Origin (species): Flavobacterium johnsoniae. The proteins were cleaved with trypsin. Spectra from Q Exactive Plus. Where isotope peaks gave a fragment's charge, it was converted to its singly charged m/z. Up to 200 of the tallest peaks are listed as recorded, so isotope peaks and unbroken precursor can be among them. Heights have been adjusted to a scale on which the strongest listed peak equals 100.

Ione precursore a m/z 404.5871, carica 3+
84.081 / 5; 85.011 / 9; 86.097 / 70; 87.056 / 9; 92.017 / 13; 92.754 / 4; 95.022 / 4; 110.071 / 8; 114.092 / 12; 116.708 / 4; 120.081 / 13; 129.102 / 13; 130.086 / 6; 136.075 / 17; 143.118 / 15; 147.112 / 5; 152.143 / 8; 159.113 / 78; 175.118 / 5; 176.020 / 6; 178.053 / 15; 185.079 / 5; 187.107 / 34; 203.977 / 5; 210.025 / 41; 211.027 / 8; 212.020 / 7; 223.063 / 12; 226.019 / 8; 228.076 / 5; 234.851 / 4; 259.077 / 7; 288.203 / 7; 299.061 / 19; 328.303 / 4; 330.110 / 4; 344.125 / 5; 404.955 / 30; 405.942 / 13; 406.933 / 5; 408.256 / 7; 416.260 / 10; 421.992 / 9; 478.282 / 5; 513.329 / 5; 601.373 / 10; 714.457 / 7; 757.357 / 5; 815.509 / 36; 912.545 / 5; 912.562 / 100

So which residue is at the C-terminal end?
Residue: arginine (R).

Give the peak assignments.
y1 = 175.118, y2 = 288.203, y3 = 416.260, y4 = 601.373, y5 = 714.457, y6 = 815.509, y6^2 = 408.256, y7 = 912.562, y8^2 = 513.329, b2 = 187.107, a2 = 159.113, L/I immonium = 86.097

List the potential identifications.
SVLPTIK[+57.0215]QIR (90%)

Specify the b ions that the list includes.
b2.

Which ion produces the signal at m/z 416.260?
m/z 416.260 is identified as y3, representing the last 3 residues (QIR), charge 1+.

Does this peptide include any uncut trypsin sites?
No missed sites.